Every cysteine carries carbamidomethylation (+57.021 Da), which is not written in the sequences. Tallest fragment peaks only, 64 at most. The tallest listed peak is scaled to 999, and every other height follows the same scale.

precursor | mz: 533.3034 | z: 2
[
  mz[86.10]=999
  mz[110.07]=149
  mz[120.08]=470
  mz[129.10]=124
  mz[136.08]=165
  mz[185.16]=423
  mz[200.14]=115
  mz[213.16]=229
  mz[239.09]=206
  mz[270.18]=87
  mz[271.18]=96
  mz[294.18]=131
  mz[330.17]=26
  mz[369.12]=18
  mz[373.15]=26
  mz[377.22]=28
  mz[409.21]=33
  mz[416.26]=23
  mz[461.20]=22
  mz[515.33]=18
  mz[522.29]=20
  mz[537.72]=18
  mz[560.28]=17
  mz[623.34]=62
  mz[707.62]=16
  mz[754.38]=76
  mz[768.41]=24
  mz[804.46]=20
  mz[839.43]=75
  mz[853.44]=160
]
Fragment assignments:
ion	m/z
y2+	294.18
y3+	409.21
y4+	522.29
y5+	623.34
y6+	754.38
y7+	853.44
b2+	213.16
y1-H2O+	129.10
a2+	185.16
int TLD	330.17
int MTLD	461.20
L/I immonium	86.10
F immonium	120.08
Best hit: IVVMTLDFK (prob. 99%)
Mods: none
Chemical formula: C50H84N10O13S
Monoisotopic mass: 1064.5940 Da
Precursor mass error: -1.6 ppm
Cleavages seen: 6 of 8
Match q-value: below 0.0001
Taxon: Caenorhabditis elegans

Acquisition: The sample derives from Caenorhabditis elegans. Sample details: material: whole worms; extract: tryptic digest of worm lysate. Peptides were generated by digestion with trypsin. MS instrument: Q Exactive.